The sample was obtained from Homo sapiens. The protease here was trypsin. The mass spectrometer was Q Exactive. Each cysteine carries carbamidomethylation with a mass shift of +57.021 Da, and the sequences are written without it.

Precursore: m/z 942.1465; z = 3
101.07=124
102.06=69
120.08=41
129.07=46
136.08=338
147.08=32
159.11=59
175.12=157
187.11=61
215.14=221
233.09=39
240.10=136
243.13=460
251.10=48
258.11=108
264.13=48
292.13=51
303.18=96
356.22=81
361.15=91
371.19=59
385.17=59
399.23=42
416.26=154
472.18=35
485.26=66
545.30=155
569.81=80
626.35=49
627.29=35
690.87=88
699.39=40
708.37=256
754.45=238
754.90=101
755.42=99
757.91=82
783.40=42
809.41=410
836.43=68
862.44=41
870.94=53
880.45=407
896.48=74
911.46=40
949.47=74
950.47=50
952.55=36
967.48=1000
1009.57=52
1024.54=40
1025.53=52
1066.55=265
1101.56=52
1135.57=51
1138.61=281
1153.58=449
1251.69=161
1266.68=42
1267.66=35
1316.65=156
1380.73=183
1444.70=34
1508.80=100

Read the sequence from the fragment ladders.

The precursor at m/z 942.1465, charge 3+, has a neutral mass of 2823.418 Da.

Series: y; read from: C-terminus; start: water plus a proton (19.018):
y1 175.12: +156.10 = R
y2 303.18: +128.06 = Q
y3 416.26: +113.08 = L/I
y4 545.30: +129.04 = E
y5 708.37: +163.07 = Y
y6 809.41: +101.04 = T
y7 880.45: +71.04 = A
y8 967.48: +87.03 = S
y9 1066.55: +99.07 = V
y10 1153.58: +87.03 = S
y11 1316.65: +163.07 = Y
y12 1444.70: +128.05 = Q
From the last y ion to the whole peptide (MH+): 1379.72 = a gap that this step does not resolve

The b series is read from the N-terminus and starts from a proton (1.007):
b2 243.13: +242.12 = maybe E + L/I, or K + N; order not shown
b3 356.22: +113.09 = L/I
b4 485.26: +129.04 = E
b6 754.45: +269.19 = maybe L/I + R; order not shown
b8 952.55: +198.10 = maybe P + T; order not shown
b9 1009.57: +57.02 = G
b10 1138.61: +129.04 = E
b11 1251.69: +113.08 = L/I
b12 1380.73: +129.04 = E
b13 1508.80: +128.07 = Q

Together the steps give <gap 242.12>LE<gap 269.19><gap 198.10>GELEQYSVSATYELQR, with each open stretch written as its mass. Each L may be isoleucine.

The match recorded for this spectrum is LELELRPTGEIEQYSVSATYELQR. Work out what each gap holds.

The gap of 242.12 is LE, calculated 242.127.
The gap of 269.19 is LR, calculated 269.185.
The gap of 198.10 is PT, calculated 198.100.
The peptide's calculated mass is 2823.429 Da.

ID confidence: 0.99
Fragment annotation: 101.07 [Imm-Q], 102.06 [Imm-E], 136.08 [Imm-Y], 159.11 [internal SV-CO], 175.12 [y1], 187.11 [internal SV], 215.14 [a2], 233.09 [internal YS-H2O], 240.10 [internal EQ-H2O], 243.13 [b2], 251.10 [internal YS], 258.11 [internal EQ], 264.13 [internal QY-CO], 292.13 [internal QY], 303.18 [y2], 356.22 [b3], 371.19 [internal IEQ], 385.17 [internal PTGE], 399.23 [y3-NH3], 416.26 [y3], 485.26 [b4], 545.30 [y4], 569.81 [b10++], 626.35 [b11++], 690.87 [b12++], 708.37 [y5], 754.45 [b6], 754.90 [b13++], 809.41 [y6], 836.43 [b14++], 862.44 [y7-H2O], 870.94 [b15-H2O++], 880.45 [y7], 949.47 [y8-H2O], 952.55 [b8], 967.48 [y8], 1009.57 [b9], 1066.55 [y9], 1135.57 [y10-H2O], 1138.61 [b10], 1153.58 [y10], 1251.69 [b11], 1316.65 [y11], 1380.73 [b12], 1444.70 [y12], 1508.80 [b13]